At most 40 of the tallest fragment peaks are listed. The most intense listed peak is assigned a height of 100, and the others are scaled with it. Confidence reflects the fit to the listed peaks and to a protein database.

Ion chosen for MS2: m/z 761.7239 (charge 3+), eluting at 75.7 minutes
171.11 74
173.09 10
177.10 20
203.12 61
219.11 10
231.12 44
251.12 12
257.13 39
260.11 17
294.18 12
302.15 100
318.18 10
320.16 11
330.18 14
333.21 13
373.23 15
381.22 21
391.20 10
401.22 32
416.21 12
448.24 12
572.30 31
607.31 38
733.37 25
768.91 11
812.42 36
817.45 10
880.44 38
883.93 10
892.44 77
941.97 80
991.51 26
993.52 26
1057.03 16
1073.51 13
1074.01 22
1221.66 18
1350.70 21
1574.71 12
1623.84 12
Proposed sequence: AVMVVC[+57.0215]SSVETFRPLPESFK
How sure: secure
Monoisotopic mass: 2282.1439 Da | Precursor error: +2.6 ppm | Intensity explained: 69% | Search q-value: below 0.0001 | Source protein: Myo-inositol-1-phosphate synthase (MXAN_0452, Q1DF51) | Taxon: Myxococcus xanthus | Precursor neutral mass: 2282.150 Da | Residues the ladder does not order: A1-V2, S8-V9, T11-R13, P14-L15, P16-E17, F19-K20
Matched peaks:
b2 171.11
internal VM-CO 203.12
internal VM 231.12
internal VC[+57.0215] 260.11
y2 294.18
b3 302.15
internal VMV 330.18
a4 373.23
y3 381.22
b4 401.22
y5 607.31
y13++ 768.91
y14++ 812.42
y7 817.45
y15-NH3++ 883.93
y15++ 892.44
y16++ 941.97
y17++ 991.51
y18++ 1057.03
y10 1221.66
y11 1350.70
y14 1623.84

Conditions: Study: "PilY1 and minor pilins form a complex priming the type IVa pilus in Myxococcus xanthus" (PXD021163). organism=Myxococcus xanthus DK 1622. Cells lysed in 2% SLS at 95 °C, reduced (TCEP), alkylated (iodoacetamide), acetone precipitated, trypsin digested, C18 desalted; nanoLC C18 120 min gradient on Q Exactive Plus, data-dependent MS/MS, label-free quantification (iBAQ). Recorded for this sample: strain: DK1622 derivative. The digest was prepared with trypsin.